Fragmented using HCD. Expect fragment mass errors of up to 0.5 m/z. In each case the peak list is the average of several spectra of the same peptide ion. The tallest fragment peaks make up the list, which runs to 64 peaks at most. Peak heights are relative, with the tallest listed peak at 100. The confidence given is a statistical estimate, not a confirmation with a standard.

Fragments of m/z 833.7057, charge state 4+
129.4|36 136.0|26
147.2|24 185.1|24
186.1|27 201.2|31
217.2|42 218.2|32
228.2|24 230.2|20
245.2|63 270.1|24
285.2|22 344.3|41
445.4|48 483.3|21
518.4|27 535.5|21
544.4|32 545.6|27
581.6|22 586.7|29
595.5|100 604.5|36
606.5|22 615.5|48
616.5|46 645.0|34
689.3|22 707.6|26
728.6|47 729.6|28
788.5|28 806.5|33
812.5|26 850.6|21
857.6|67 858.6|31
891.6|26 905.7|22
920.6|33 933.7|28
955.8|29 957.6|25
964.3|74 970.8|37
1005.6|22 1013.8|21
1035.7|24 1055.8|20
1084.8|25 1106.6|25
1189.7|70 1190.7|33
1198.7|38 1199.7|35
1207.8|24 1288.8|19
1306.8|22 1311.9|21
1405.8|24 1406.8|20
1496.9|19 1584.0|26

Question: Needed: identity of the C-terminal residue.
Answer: The residue is lysine (K).

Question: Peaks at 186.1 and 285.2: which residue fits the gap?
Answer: Gap 99.1: valine (V), residue mass 99.1.

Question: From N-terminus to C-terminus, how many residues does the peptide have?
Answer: 32 residues.

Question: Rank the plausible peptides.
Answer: GQVLHATVNDATVVPFVSGQLNNLELAVNLAK - almost certain, 99%

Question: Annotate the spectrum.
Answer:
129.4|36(unknown) 136.0|26(unknown)
147.2|24(y1) 185.1|24(unknown)
186.1|27(b2) 201.2|31(y2-NH3)
217.2|42(unknown) 218.2|32(y2)
228.2|24(unknown) 230.2|20(unknown)
245.2|63(unknown) 270.1|24(unknown)
285.2|22(b3) 344.3|41(unknown)
445.4|48(y4) 483.3|21(unknown)
518.4|27(b10++ or b5-NH3) 535.5|21(b5)
544.4|32(y5) 545.6|27(unknown)
581.6|22(unknown) 586.7|29(unknown)
595.5|100(unknown) 604.5|36(b12++)
606.5|22(b6) 615.5|48(y6)
616.5|46(unknown) 645.0|34(unknown)
689.3|22(unknown) 707.6|26(b7)
728.6|47(y7) 729.6|28(y7 isotope)
788.5|28(b8-H2O) 806.5|33(b8)
812.5|26(unknown) 850.6|21(unknown)
857.6|67(y8) 858.6|31(y8 isotope)
891.6|26(unknown) 905.7|22(unknown)
920.6|33(b9) 933.7|28(unknown)
955.8|29(unknown) 957.6|25(unknown)
964.3|74(y18++) 970.8|37(y9)
1005.6|22(unknown) 1013.8|21(y19++)
1035.7|24(b10) 1055.8|20(unknown)
1084.8|25(y10) 1106.6|25(b11)
1189.7|70(b12-H2O) 1190.7|33(b12-H2O isotope)
1198.7|38(y11) 1199.7|35(y11 isotope)
1207.8|24(b12) 1288.8|19(b13-H2O)
1306.8|22(b13) 1311.9|21(y12)
1405.8|24(b14) 1406.8|20(b14 isotope)
1496.9|19(y14) 1584.0|26(y15)

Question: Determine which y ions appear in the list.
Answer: y1, y2, y4, y5, y6, y7, y8, y9, y10, y11, y12, y14, y15, y18 and y19.

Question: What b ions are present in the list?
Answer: b2, b3, b5, b6, b7, b8, b9, b10, b11, b12, b13 and b14.

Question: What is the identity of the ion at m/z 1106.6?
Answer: Assignment for m/z 1106.6: b11, i.e. the first 11 residues (GQVLHATVNDA), charge 1+.